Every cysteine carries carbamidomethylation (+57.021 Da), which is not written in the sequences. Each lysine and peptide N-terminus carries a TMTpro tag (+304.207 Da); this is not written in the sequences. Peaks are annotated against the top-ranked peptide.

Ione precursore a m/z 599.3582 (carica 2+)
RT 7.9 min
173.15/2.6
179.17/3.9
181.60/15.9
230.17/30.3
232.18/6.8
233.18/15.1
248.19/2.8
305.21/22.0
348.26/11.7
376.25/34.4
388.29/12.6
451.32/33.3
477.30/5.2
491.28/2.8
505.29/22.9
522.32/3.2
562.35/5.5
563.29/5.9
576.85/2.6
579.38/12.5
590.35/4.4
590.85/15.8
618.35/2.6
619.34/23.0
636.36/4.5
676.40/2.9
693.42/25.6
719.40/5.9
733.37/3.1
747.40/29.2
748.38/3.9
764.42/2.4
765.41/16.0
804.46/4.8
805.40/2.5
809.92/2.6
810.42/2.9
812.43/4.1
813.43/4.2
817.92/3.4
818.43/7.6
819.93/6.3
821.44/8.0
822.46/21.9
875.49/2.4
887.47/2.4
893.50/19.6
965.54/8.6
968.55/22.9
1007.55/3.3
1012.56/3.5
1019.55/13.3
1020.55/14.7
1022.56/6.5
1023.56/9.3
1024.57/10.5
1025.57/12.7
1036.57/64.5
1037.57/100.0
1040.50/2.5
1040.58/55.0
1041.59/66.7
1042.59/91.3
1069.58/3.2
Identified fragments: {"y1 +K": 451.32, "y3 +GA": 579.38, "y5 +GG": 693.42, "y6 +E": 822.46, "b1 +A": 376.25, "b2 +E": 505.29, "b4 +GG": 619.34, "b6 +GA": 747.40, "y3-17": 562.35, "y5-17": 676.40, "y6-18": 804.46, "a1": 348.26, "a2": 477.30, "a6": 719.40, "precursor-18^2+": 590.35, "precursor-17^2+": 590.85, "cleaved tag": 305.21}
Interpretation: AEGGGAK, probability 98%
Theoretical neutral mass: 1196.7010 Da; Matched intensity: 29%; Bond coverage: 4 of 6; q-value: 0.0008; From protein: Elongation factor Tu, mitochondrial (Tufm, Q8BFR5); Protein positions: 82-88; Observed mass: 1196.702 Da; Cleavage: one end was not made by the enzyme; Order not fixed by the main ion series: G5-A6

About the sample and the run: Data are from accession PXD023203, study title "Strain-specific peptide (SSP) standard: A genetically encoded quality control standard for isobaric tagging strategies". Species sampled: Mus musculus. A TMTpro 16-plex reference sample built from liver proteomes of eight genetically divergent mouse strains serves as a standard to measure reporter-ion interference, using peptides carrying strain-specific missense variants. The same mixed standard was injected in triplicate with three acquisition methods (high-resolution MS2, SPS-MS3, real-time-search MS3), each with and without FAIMS ion mobility. Conditions of this sample: material: liver; mixed channels: liver from 8 mouse strains (129S1/SvImJ, A/J, C57BL/6J, CAST/EiJ, NOD/ShiLtJ, NZO/HlLtJ, PWK/PhJ, WSB/EiJ). Digestion: trypsin. The peptide ions were fragmented by HCD; the mass spectrometer was Orbitrap Eclipse.